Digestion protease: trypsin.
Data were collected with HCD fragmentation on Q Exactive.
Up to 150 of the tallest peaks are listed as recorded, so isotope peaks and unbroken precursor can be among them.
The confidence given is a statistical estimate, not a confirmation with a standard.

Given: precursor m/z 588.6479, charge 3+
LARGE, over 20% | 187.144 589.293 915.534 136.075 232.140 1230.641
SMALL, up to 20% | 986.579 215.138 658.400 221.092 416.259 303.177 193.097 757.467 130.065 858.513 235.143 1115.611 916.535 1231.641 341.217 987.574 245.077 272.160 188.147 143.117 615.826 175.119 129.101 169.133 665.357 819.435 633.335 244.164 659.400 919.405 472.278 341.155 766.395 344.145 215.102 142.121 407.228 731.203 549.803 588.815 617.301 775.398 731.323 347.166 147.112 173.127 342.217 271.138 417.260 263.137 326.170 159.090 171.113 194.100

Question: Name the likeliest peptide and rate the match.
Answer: TLGYVDEAGTVK[GG]LAGR [near certain]

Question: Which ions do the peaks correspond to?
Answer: a2 = 187.144 | y8 = 915.534 | immonium Y = 136.075 | y2 = 232.140 | y11 = 1230.641 | y9 = 986.579 | b2 = 215.138 | y5 = 658.400 | internal GY = 221.092 | y4 = 416.259 | y3 = 303.177 | internal GY-28 = 193.097 | y6 = 757.467 | y7 = 858.513 | internal YV-28 = 235.143 | y10 = 1115.611 | y8 M+1 = 916.535 | y11 M+1 = 1231.641 | y9 M+1 = 987.574 | internal DE = 245.077 | b3 = 272.160 | a2 M+1 = 188.147 | internal LG-28 = 143.117 | y11^2 = 615.826 | y1 = 175.119 | y12^2 = 665.357 | a3 = 244.164 | y5 M+1 = 659.400 | y14-18^2 = 766.395 | internal VDE = 344.145 | internal VD = 215.102 | y10-17^2 = 549.803 | y14^2 = 775.398 | y4 M+1 = 417.260 | internal YV = 263.137 | internal LG = 171.113 | internal GY-28 M+1 = 194.100

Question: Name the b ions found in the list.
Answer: b2 and b3.

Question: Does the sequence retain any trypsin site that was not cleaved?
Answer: None were missed.

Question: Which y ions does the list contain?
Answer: y1, y2, y3, y4, y5, y6, y7, y8, y9, y10, y11, y12 and y14.